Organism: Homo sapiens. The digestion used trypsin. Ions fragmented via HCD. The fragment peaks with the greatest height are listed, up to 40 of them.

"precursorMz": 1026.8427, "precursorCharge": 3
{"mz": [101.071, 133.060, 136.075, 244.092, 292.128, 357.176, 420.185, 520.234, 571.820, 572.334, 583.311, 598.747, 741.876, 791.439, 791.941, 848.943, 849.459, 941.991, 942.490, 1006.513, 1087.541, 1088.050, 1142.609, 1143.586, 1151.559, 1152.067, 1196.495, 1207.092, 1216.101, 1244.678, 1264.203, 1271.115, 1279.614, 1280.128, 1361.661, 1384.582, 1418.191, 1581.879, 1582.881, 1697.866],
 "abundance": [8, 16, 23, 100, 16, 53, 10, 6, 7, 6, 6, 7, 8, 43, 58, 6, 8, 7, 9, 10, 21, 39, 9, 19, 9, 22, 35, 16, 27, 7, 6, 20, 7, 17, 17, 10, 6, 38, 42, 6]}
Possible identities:
1. DQLYQQQYQ[+0.9840]WDPQLTPARPQGLFEK: leaning, 80%
2. DQLYQQQ[+0.9840]YQWDPQLTPARPQGLFEK: doubtful, 5%
These differ only in where the modification sits.
Annotated peaks (top candidate): y10 1142.61; y10^2 571.82; y14 1581.88; y14^2 791.44; y15^2 +D 848.94; y16^2 +W 941.99; y17^2 +Q[+0.9840] 1006.51; y18^2 +Y 1088.05; y19^2 +Q 1152.07; y20^2 +Q 1216.10; y21^2 +Q 1280.13; y22^2 +Y 1361.66; y23^2 +L 1418.19; b2 +DQ 244.09; b3 +L 357.18; b4 +Y 520.23; y20-18^2 1207.09; y21-18^2 1271.12; YQ internal 292.13; YQQ internal 420.19; immonium Q 101.07; immonium Y 136.08; y14^2 isotope 791.94; y16^2 isotope 942.49; y14 isotope 1582.88